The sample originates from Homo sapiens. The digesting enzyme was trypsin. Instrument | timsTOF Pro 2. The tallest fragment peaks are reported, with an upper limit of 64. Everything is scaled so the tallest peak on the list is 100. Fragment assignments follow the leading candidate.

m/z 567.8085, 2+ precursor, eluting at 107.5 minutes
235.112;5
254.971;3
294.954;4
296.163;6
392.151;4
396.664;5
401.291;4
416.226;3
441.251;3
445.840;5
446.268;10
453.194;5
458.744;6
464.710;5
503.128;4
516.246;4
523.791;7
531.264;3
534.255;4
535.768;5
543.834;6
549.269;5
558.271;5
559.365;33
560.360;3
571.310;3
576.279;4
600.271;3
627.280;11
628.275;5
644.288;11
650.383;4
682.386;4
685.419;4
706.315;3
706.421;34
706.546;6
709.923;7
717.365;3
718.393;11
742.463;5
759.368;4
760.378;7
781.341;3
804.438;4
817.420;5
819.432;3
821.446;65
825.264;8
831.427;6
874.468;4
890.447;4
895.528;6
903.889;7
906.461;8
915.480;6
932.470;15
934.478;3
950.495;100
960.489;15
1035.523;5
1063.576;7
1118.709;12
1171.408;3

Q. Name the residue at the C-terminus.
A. Arginine (R)

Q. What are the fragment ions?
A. 296.163 = b3-H2O+ | 446.268 = y4+ | 559.365 = y5+ | 706.421 = y6+ | 760.378 = b7+ | 804.438 = y7-NH3+ | 821.446 = y7+ | 932.470 = y8-H2O+ | 950.495 = y8+ | 960.489 = b9+ | 1063.576 = y9+

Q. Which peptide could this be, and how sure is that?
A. ALEDFLASLR [0.99]

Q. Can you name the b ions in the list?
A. b7 and b9.

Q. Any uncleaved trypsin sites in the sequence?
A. It has none.

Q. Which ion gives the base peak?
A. You are looking at y8+ at m/z 950.495, which corresponds to the last 8 residues (EDFLASLR), charge 1+.